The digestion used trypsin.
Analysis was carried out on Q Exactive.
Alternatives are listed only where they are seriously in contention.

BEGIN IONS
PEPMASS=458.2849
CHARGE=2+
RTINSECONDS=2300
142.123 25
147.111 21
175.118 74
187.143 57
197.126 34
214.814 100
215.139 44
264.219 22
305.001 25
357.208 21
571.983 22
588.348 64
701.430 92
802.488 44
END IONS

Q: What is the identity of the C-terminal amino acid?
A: R (arginine).

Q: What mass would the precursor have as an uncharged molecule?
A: Neutral mass: 914.555 Da; formula: (m/z − 1.00728) × 2.

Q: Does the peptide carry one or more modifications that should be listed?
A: Modifications to report: none.

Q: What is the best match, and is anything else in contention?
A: ITLGTALAR
Confidence: very high
Close rivals: none

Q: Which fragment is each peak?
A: 175.118 (y1) | 588.348 (y6) | 701.430 (y7) | 802.488 (y8) | 215.139 (b2) | 197.126 (b2-H2O) | 187.143 (a2)

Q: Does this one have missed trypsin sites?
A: Zero.